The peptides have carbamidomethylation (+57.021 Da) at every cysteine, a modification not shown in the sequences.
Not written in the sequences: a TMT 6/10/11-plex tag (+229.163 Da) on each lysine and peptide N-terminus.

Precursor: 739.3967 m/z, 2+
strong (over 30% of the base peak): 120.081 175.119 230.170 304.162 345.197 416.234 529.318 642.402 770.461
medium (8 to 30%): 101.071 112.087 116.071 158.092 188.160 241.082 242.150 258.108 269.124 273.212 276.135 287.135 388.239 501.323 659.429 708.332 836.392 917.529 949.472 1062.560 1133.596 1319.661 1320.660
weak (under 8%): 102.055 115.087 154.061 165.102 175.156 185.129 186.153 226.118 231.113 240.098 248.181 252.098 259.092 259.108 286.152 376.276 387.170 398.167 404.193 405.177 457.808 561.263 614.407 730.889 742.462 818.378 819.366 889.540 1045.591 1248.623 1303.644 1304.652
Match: DALIQFQEER (99%)
Modified residues: only the fixed ones | Precursor error: +0.9 ppm | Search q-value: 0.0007 | From protein: [F-actin]-monooxygenase MICAL1 (Mical1, Q8VDP3) | Protein's organism: Mus musculus
Identified fragments: [(101.071, "immonium Q"), (102.055, "immonium E"), (112.087, "immonium R-NH3"), (120.081, "immonium F"), (158.092, "y1-NH3"), (175.119, "y1"), (185.129, "AL internal"), (230.170, "cleaved tag"), (240.098, "QE-H2O internal"), (241.082, "EE-H2O internal"), (242.150, "IQ internal"), (258.108, "QE internal"), (259.092, "EE internal"), (276.135, "QF internal"), (286.152, "y2-H2O"), (287.135, "y2-NH3"), (304.162, "y2"), (345.197, "b1"), (387.170, "FQE-H2O internal"), (388.239, "a2"), (404.193, "QFQ internal"), (405.177, "FQE internal"), (416.234, "b2"), (501.323, "a3"), (529.318, "b3"), (561.263, "y4"), (614.407, "a4"), (642.402, "b4"), (708.332, "y5"), (730.889, "prec-NH3++"), (742.462, "a5"), (770.461, "b5"), (818.378, "y6-H2O"), (819.366, "y6-NH3"), (836.392, "y6"), (889.540, "a6"), (917.529, "b6"), (949.472, "y7"), (1045.591, "b7"), (1062.560, "y8"), (1133.596, "y9")]

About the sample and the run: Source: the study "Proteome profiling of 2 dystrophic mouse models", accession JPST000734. The biological source of the sample is Mus musculus. The sample: strain: C57BL/6 background; material: tibialis anterior muscle; health: mixed: healthy and Duchenne muscular dystrophy models; time: 16 weeks of age; multiplexed genotypes: wild type, mdx, mdx52 (3 mice each); fraction: IEF fraction 21. Protease: trypsin. The fragmentation method was HCD, and the measurements were made on Q Exactive.